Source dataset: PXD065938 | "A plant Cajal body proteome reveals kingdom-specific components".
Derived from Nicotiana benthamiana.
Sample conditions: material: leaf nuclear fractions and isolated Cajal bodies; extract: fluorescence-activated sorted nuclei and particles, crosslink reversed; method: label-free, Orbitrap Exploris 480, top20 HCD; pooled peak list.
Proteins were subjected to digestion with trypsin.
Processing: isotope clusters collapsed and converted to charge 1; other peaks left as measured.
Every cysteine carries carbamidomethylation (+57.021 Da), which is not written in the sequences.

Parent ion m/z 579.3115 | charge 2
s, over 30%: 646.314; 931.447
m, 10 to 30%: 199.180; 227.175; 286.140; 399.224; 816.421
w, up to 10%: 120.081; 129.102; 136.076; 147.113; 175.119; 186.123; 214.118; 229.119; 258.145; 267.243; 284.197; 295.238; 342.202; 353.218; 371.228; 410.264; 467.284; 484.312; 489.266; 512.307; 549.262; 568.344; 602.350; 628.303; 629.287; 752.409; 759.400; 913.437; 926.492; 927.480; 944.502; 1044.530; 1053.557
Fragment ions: 175.12 (y1+), 549.26 (y5+), 646.31 (y6+), 759.40 (y7+), 816.42 (y8+), 931.45 (y9+), 1044.53 (y10+), 227.18 (b2+), 342.20 (b3+), 399.22 (b4+), 512.31 (b5+), 628.30 (y6-H2O+), 629.29 (y6-NH3+), 913.44 (y9-H2O+), 199.18 (a2+), 371.23 (a4+), 484.31 (a5+), 229.12 (int LD), 286.14 (int LDG)
Proposed peptide: ILDGLPGSTER
Reliability: 0.99
Alternative assignments: nothing close
Precursor error: -0.3 ppm | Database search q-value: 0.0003 | Precursor neutral mass: 1156.608 Da | Residues whose order the peaks leave open: G7-E10